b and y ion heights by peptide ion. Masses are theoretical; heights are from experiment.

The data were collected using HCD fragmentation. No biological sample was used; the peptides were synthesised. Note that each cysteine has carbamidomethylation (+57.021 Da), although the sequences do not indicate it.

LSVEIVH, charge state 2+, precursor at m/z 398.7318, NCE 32
156.08 100 y1
201.12 18 b2
255.15 48 y2
368.23 13 y3
429.23 19 b4
497.27 19 y4
596.34 12 y5
683.37 18 y6

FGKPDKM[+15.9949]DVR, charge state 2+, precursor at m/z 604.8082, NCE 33
175.12 8 y1
205.10 2 b2
274.19 100 y2
333.19 11 b3
430.24 1 b4
438.72 12 y7++
502.76 10 y8++
531.27 6 y9++
536.25 2 y4
545.27 4 b5
664.34 11 y5
673.37 1 b6
779.37 3 y6
876.42 73 y7
935.43 31 b8
1034.50 1 b9

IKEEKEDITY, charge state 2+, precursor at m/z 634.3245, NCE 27
182.08 50 y1
242.19 33 b2
283.13 100 y2
371.23 14 b3
396.21 2 y3
436.72 11 b7++
493.26 14 b8++
500.27 10 b4
543.79 59 b9++
577.78 81 y9++
628.37 8 b5
640.28 2 y5
757.41 5 b6
768.38 12 y6
872.44 33 b7
897.42 17 y7
985.52 65 b8
1026.46 86 y8
1086.57 24 b9
1154.56 11 y9

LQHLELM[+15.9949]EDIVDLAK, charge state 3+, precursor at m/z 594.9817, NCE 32
147.11 22 y1
218.15 31 y2
242.15 14 b2
311.17 6 b5++
329.71 3 y6++
331.23 35 y3
367.71 14 b6++
379.21 34 b3
387.22 3 y7++
441.23 20 b7++
446.26 55 y4
492.29 19 b4
505.75 8 b8++
525.26 6 y9++
545.33 100 y5
563.27 21 b9++
581.80 3 y10++
619.81 2 b10++
621.34 73 b5
658.41 57 y6
734.42 74 b6
771.40 5 y13++
773.44 64 y7
835.43 2 y14++
881.45 18 b7
902.48 74 y8
1010.50 4 b8
1049.52 6 y9
1125.52 19 b9
1162.60 1 y10
1238.61 2 b10

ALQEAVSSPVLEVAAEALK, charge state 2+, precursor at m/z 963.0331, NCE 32
147.11 4 y1
185.13 19 b2
260.20 5 y2
313.19 30 b3
331.23 9 y3
442.23 32 b4
460.28 12 y4
513.27 41 b5
531.31 20 y5
570.34 3 y11++
602.35 29 y6
612.34 14 b6
699.37 4 b7
701.42 19 y7
786.40 3 b8
830.46 14 y8
943.55 15 y9
1042.61 3 y10
1139.67 85 y11
1224.65 1 b12
1226.70 39 y12
1313.73 100 y13
1412.80 40 y14
1483.84 22 y15
1594.83 3 b16
1612.88 14 y16

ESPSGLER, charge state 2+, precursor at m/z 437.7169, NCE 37
175.12 29 y1
217.08 2 b2
304.16 7 y2
329.68 25 y6++
417.25 5 y3
474.27 45 y4
561.30 100 y5
571.27 8 b6
658.35 38 y6
745.38 3 y7

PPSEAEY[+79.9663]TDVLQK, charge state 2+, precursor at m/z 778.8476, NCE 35
147.11 27 y1
195.11 3 b2
275.17 23 y2
282.14 26 b3
388.26 24 y3
411.19 19 b4
482.22 14 b5
487.32 21 y4
611.27 24 b6
703.40 4 y6
730.32 9 y12++
854.30 17 b7
946.43 8 y7
955.34 13 b8
1070.37 100 b9
1075.47 3 y8
1146.51 5 y9
1169.44 35 b10
1282.52 10 b11
1362.58 10 y11

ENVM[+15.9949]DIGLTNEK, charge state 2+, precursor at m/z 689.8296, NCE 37
147.11 22 y1
244.09 75 b2
276.16 20 y2
343.16 14 b3
390.20 43 y3
490.20 2 b4
491.25 71 y4
604.33 17 y5
605.22 2 b5
661.35 100 y6
774.44 35 y7
889.46 37 y8
1036.50 11 y9
1103.50 2 b10
1135.57 3 y10

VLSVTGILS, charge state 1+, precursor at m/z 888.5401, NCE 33
213.16 67 b2
219.13 33 y2
300.19 77 b3
490.29 21 y5
500.31 33 b5
557.33 100 b6
670.41 38 b7
783.50 10 b8

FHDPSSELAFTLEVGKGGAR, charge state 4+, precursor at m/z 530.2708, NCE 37
175.12 31 y1
273.16 8 y6++
285.13 37 b2
303.18 5 y3
322.70 11 y7++
360.20 29 y4
387.22 12 y8++
400.16 65 b3
443.76 28 y9++
488.29 10 y5
494.28 41 y10++
545.32 100 y6
567.82 42 y11++
584.25 8 b5
603.34 24 y12++
644.38 78 y7
671.28 6 b6
773.43 79 y8
800.32 63 b7
886.51 33 y9
913.41 13 b8
984.44 5 b9
987.56 25 y10

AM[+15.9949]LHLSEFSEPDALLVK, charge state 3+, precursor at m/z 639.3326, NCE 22
147.11 3 y1
246.18 2 y2
359.27 3 y3
378.24 72 y7++
399.69 3 b7++
442.76 1 y8++
469.22 1 b4
472.35 2 y4
473.23 11 b8++
486.27 2 y9++
516.74 14 b9++
543.39 3 y5
559.81 3 y10++
581.27 15 b10++
582.31 3 b5
658.41 5 y6
669.34 2 b6
722.82 1 b13++
755.47 100 y7
779.37 2 b14++
798.38 13 b7
835.91 1 b15++
884.51 9 y8
885.44 1 b16++
945.45 19 b8
971.54 10 y9
1032.48 9 b9
1118.61 1 y10
1161.52 18 b10

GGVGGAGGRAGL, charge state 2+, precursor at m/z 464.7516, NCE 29
115.05 2 b2
132.10 2 y1
189.12 2 y2
214.12 15 b3
271.14 9 b4
301.17 5 y7++
328.16 3 b5
329.69 2 y8++
358.20 4 y9++
399.20 5 b6
407.73 6 y10++
473.28 7 y5
530.30 50 y6
601.34 20 y7
658.36 40 y8
669.34 1 b9
715.38 100 y9